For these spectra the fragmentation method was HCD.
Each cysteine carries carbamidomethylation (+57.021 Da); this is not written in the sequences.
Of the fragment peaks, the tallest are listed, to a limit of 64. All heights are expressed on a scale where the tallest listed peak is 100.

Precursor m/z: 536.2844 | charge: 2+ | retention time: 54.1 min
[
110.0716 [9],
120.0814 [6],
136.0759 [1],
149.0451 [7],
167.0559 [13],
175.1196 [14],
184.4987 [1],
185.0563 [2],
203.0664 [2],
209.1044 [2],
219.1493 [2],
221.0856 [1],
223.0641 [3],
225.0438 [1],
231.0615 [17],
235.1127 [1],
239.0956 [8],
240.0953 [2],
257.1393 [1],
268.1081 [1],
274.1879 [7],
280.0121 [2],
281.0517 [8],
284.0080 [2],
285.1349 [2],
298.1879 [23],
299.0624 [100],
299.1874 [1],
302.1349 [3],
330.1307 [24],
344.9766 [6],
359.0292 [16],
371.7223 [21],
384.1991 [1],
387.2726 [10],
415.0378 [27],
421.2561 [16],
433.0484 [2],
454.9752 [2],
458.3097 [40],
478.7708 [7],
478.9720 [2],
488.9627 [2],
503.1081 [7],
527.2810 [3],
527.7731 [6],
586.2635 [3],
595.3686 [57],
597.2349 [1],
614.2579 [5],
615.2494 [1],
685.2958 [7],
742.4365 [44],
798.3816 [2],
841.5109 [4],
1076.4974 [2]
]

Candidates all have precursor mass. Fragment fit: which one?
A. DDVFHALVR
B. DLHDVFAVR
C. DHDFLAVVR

Candidate A.

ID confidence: 99%
Annotation:
175.1196,y1
274.1879,y2
387.2726,y3
458.3097,y4
595.3686,y5
298.1879,y5++
742.4365,y6
371.7223,y6++
841.5109,y7
421.2561,y7++
478.7708,y8++
231.0615,b2
330.1307,b3
614.2579,b5
685.2958,b6
798.3816,b7
203.0664,a2
302.1349,a3
586.2635,a5
527.2810,precursor-H2O++
527.7731,precursor-NH3++
209.1044,int(HA)
257.1393,int(FH-CO)
285.1349,int(FH)
110.0716,immonium H
120.0814,immonium F